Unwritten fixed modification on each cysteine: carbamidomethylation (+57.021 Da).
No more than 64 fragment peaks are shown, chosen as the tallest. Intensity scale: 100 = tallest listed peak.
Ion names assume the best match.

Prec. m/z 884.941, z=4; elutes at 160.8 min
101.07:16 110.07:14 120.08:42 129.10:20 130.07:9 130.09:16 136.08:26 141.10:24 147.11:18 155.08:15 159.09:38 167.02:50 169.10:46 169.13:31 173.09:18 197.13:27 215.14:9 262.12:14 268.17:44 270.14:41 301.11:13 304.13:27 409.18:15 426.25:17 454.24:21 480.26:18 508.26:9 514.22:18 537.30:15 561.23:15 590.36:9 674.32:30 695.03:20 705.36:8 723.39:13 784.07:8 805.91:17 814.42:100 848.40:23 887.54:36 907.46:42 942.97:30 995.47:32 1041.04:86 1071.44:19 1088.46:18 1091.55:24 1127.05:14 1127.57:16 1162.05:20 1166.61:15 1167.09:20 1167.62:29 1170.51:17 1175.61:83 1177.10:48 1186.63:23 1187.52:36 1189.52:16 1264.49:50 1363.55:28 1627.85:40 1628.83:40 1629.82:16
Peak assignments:
147.11,y1
590.36,y5
887.54,y8
1186.63,y11
1627.85,y15
814.42,y15++
907.46,y16++
942.97,y17++
1041.04,y19++
1091.55,y20++
1175.61,y22++
784.07,y22+++
173.09,b2
561.23,b5
674.32,b6
1088.46,b10
1187.52,b11
129.10,y1-H2O
130.09,y1-NH3
805.91,y15-NH3++
1166.61,y22-H2O++
1167.09,y22-NH3++
155.08,b2-H2O
1071.44,b10-NH3
1170.51,b11-NH3
141.10,internal PA-CO
169.10,internal PA
169.13,internal VP-CO
197.13,internal VP
268.17,internal VPA
270.14,internal PAT
301.11,internal N[Deamidated]AN
454.24,internal PVAW
537.30,internal PATPVA
101.07,imm. Q
159.09,imm. W
Suggested sequence: ATSDWLN[Deamidated]ANNVPATPVAWPSQEGQNPSLSSIRK - 40%; alternatively ATSDWLNAN[Deamidated]NVPATPVAWPSQEGQNPSLSSIRK - 35%; alternatively ATSDWLNANN[Deamidated]VPATPVAWPSQEGQNPSLSSIRK - 15%
Species: Homo sapiens
Neutral mass: 3535.735 Da

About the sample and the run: Derived from Homo sapiens. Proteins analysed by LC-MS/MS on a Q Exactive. Recorded for this sample: method: Q Exactive, LC-MS/MS. Fragmentation mode: HCD.